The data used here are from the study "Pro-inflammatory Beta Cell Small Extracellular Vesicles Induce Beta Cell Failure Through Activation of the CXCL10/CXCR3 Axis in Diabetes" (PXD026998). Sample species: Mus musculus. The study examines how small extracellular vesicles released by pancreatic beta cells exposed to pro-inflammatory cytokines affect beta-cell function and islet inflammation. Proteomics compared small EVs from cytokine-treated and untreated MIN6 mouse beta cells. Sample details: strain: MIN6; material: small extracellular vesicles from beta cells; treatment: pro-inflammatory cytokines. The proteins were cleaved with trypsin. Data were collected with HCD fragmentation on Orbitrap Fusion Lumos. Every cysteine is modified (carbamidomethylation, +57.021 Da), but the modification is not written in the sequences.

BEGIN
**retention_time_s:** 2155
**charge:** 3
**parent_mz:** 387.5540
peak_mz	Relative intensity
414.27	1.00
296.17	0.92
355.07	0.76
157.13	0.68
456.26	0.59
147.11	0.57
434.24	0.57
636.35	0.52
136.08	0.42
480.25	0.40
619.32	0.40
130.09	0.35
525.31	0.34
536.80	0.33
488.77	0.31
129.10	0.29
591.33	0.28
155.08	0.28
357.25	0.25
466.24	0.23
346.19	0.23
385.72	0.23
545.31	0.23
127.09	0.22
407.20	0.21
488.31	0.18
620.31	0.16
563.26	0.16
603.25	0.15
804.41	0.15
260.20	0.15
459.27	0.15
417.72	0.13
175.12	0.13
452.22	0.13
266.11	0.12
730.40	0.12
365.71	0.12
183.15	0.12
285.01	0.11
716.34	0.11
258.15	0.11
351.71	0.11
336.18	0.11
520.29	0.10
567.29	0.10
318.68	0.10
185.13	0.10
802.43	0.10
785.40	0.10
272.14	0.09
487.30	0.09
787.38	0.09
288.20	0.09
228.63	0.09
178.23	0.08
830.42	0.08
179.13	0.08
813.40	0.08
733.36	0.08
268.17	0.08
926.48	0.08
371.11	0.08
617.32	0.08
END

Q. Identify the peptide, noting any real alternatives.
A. AIRDYQGPLK (prob. 0.99)

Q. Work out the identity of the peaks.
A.
y1: 147.11
y2: 260.20
y3: 357.25
y3++: 179.13
y4: 414.27
y8++: 488.77
y9++: 545.31
b2: 185.13
b4: 456.26
b4++: 228.63
b5: 619.32
b7: 804.41
y1-H2O: 129.10
y1-NH3: 130.09
y5-NH3: 525.31
y8-NH3++: 480.25
y9-NH3++: 536.80
b7-NH3: 787.38
a2: 157.13
a5: 591.33
int. GP-CO: 127.09
int. GP: 155.08
int. GPL: 268.17
int. RD: 272.14
int. RDYQ: 563.26
immonium Y: 136.08

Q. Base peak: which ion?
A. m/z 414.27 corresponds to y4, i.e. the last 4 residues (GPLK), charge 1+.

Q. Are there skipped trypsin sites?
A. 1, after R3.

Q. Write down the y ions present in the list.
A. y1, y2, y3, y4, y8 and y9.

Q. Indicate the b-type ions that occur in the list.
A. b2, b4, b5 and b7.